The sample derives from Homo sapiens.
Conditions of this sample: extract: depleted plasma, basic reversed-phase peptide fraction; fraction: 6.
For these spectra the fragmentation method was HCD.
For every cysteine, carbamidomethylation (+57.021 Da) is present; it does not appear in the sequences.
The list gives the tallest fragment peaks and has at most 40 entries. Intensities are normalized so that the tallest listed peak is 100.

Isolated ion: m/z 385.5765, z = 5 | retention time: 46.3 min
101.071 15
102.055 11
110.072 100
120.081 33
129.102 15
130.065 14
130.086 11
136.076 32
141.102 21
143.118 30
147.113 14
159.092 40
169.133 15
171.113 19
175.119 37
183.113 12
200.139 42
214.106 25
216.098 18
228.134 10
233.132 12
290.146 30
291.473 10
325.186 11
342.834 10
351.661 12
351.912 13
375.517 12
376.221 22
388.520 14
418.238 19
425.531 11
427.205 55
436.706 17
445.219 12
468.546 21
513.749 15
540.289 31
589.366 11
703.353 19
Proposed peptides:
  M(+15.99)LQDQEHHWYLHDR: almost certain
PTMs: oxidation on M1
Precursor error: -1.1 ppm
Explained intensity: 56%
Bond coverage: 8 of 13
Protein match: Kallistatin (SERPINA4, P29622)
Precursor neutral mass: 1922.846 Da
Order taken from the database: M1-E6
Explained peaks: y1 at 175.119, y2 at 290.146, y3 at 427.205, y3 2+ at 214.106, y4 at 540.289, y5 at 703.353, y6 2+ at 445.219, y7 2+ at 513.749, y7 3+ at 342.834, y8 3+ at 388.520, y6-NH3 2+ at 436.706, b3-CH4SO at 325.186, a2 at 233.132, imm(Q) at 101.071, imm(E) at 102.055, imm(H) at 110.072, imm(Y) at 136.076, imm(W) at 159.092